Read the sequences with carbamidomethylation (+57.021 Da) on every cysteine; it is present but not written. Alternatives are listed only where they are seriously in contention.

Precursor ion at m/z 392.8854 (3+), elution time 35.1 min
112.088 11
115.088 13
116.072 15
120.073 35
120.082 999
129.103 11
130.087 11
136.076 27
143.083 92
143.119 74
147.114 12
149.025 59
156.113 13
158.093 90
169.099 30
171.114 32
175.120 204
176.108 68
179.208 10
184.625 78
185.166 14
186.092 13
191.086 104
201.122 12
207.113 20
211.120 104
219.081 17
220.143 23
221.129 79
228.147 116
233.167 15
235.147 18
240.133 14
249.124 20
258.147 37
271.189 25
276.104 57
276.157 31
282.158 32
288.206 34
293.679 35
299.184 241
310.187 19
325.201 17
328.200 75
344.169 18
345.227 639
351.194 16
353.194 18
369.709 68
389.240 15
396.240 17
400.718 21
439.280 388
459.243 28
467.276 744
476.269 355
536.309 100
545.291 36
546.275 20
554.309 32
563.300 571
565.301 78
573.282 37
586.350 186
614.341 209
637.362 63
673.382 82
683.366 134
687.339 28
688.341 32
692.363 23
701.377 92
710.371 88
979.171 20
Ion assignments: 175.120 is y1 +R, 288.206 is y2 +I, 345.227 is y3 +G, 476.269 is y4 +M, 563.300 is y5 +S, 282.158 is y5²⁺, 710.371 is y6 +F, 228.147 is b2 +AR, 299.184 is b3 +A, 396.240 is b4 +P, 467.276 is b5 +A, 614.341 is b6 +F, 701.377 is b7 +S, 351.194 is b7²⁺, 158.093 is y1-NH3, 328.200 is y3-NH3, 459.243 is y4-NH3, 545.291 is y5-H2O, 546.275 is y5-NH3, 692.363 is y6-H2O, 211.120 is b2-NH3, 683.366 is b7-H2O, 271.189 is a3, 439.280 is a5, 586.350 is a6, 673.382 is a7, 143.119 is GI-CO internal, 169.099 is AP internal, 171.114 is GI internal, 191.086 is SM-CO internal, 219.081 is SM internal, 276.104 is SMG internal, 325.201 is RAP internal, 112.088 is immonium R-NH3, 120.082 is immonium F
ID: ARAPAFSMGIR (confidence 0.99)
Mods: none; Monoisotopic mass: 1175.6233 Da; Error: +9.4 ppm; Intensity explained: 82%; Backbone bonds with an ion: 9 of 10; Protein match: Protein CIMAP1D (CIMAP1D, Q3SX64); Residues: 253-263; Measured neutral mass: 1175.634 Da; Stretches of unproven order: A1-R2

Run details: Material from Homo sapiens was analysed. Protease: trypsin. Method used for fragmentation: HCD.